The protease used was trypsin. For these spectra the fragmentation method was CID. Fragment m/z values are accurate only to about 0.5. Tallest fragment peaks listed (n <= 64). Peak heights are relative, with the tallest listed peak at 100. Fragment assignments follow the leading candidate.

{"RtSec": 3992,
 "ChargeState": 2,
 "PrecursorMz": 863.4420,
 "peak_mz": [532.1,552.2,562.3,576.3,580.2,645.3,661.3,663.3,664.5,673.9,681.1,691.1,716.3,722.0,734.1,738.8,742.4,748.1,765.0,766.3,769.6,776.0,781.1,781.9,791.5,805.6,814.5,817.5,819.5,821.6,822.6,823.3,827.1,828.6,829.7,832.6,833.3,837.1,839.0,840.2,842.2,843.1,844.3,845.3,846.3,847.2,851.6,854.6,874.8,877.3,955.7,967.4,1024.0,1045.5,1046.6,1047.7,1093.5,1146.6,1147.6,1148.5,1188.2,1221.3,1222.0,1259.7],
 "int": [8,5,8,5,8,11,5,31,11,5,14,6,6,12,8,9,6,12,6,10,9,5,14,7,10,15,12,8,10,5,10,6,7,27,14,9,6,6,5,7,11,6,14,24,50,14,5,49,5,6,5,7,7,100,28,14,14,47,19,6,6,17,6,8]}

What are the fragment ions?
851.6 is y7, 1045.5 is y9 +PP, 1146.6 is y10 +T, 1259.7 is y11 +L, 580.2 is b5, 562.3 is b5-H2O, 663.3 is b6-H2O, 681.1 is b6 or y12 2+, 854.6 is precursor-H2O 2+, 1046.6 is y9 iso1, 1147.6 is y10 iso1

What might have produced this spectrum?
- YMATLTPPIEGYIEK [99%]

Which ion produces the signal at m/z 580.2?
mz=580.2; ion=b5; description=the first 5 residues (YMATL), charge 1+

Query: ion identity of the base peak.
The peak at m/z 1045.5 is assigned to y9, which represents the last 9 residues (PPIEGYIEK), charge 1+.